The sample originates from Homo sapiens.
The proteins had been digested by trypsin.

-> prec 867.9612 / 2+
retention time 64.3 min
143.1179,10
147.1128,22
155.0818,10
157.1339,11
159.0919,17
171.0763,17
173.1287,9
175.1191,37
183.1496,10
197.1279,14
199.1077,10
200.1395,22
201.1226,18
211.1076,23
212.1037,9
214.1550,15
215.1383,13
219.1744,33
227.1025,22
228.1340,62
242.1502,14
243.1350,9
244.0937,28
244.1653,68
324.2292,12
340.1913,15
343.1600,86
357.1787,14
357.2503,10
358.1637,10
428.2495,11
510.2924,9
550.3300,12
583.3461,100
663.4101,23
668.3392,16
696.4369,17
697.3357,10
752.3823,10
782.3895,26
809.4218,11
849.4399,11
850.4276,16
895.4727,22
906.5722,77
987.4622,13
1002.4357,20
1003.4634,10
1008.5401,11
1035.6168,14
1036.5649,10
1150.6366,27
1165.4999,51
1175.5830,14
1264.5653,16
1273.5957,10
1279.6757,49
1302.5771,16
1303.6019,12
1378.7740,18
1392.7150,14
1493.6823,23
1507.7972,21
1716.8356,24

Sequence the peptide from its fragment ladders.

The neutral mass calculated from the precursor m/z 867.9612 and charge 2+ is 1733.908 Da.

Reading from the C-terminal end, the y series starts at water plus a proton (19.018):
y1 147.1128: +128.0950 = K
y2 244.1653: +97.0525 = P
y3 357.2503: +113.0850 = L/I
y5 583.3461: +226.0958 = a gap, perhaps E + P
y6 696.4369: +113.0908 = L/I
y8 906.5722: +210.1353 = a gap, perhaps L/I + P
y9 1035.6168: +129.0446 = E
y10 1150.6366: +115.0198 = D
y11 1279.6757: +129.0391 = E
y13 1507.7972: +228.1215 = a gap, perhaps D + L/I, or E + V
Mass difference, last y ion to MH+: 227.12 = a gap, perhaps L/I + N, or Q + V

In the b series, reading runs from the N-terminus and begins at a proton (1.007):
b2 228.1340: +227.1267 = a gap, perhaps A + R, or L/I + N, or Q + V
b3 343.1600: +115.0260 = D

Across the two ladders, b 343.1600 to the complement of y 1279.6757: 113.09 = L/I

Together the steps give [gap 227.1267]DLEDE[gap 210.1353]L[gap 226.0958]LPK, with each open stretch written as its mass. Mass does not tell L from I, so L stands for either.

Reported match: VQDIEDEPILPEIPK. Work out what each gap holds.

227.1267 = VQ (calculated 227.127)
210.1353 = PI (calculated 210.137)
226.0958 = PE (calculated 226.095)
Whole peptide: calculated 1733.909 Da, measured 1733.908.

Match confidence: 99%
Explained peaks: [(147.1128, "y1"), (199.1077, "internal EP-CO"), (200.1395, "a2"), (211.1076, "b2-NH3"), (215.1383, "internal IE-CO"), (227.1025, "internal EP"), (228.1340, "b2"), (243.1350, "internal IE"), (244.0937, "internal QD"), (244.1653, "y2"), (324.2292, "internal PIL"), (343.1600, "b3"), (357.1787, "internal QDI"), (357.2503, "y3"), (358.1637, "internal DIE"), (583.3461, "y5"), (663.4101, "internal PILPEI"), (696.4369, "y6"), (809.4218, "y14-H2O++"), (906.5722, "y8"), (1035.6168, "y9"), (1150.6366, "y10"), (1279.6757, "y11"), (1507.7972, "y13")]